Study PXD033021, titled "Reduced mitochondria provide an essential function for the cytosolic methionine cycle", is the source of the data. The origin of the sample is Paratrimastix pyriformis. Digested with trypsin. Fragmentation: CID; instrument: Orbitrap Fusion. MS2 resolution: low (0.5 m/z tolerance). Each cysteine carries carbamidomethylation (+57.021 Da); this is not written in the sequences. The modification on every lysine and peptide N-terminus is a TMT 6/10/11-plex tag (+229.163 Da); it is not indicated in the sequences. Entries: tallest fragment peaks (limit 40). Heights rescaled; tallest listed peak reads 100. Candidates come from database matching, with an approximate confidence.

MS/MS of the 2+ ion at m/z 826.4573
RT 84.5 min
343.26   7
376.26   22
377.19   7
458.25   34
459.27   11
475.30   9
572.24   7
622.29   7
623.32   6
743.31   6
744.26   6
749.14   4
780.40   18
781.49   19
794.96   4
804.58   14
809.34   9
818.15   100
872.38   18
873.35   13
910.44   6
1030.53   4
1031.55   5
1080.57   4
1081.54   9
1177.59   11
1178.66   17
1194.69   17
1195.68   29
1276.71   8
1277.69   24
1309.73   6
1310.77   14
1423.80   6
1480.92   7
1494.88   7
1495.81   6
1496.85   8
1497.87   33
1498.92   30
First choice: LDNGNEGTFVK
Assignment confidence: almost certain
Alternative assignments: nothing close
PTMs: only the fixed ones
Matched intensity: 35%
Bond coverage: 8 of 10
Order not fixed by the main ion series: G4-N5, G7-T8
Peak identities:
343.26   7 b1
376.26   22 y1
377.19   7 y1 M+1
458.25   34 b2
459.27   11 b2 M+1
475.30   9 y2
572.24   7 b3
622.29   7 y3
623.32   6 none
743.31   6 b5
744.26   6 none
749.14   4 none
780.40   18 y5
781.49   19 none
794.96   4 none
804.58   14 none
809.34   9 none
818.15   100 none
872.38   18 b6
873.35   13 none
910.44   6 none
1030.53   4 b8
1031.55   5 none
1080.57   4 y8
1081.54   9 none
1177.59   11 b9
1178.66   17 none
1194.69   17 y9
1195.68   29 none
1276.71   8 b10
1277.69   24 none
1309.73   6 y10
1310.77   14 none
1423.80   6 none
1480.92   7 none
1494.88   7 none
1495.81   6 none
1496.85   8 none
1497.87   33 none
1498.92   30 none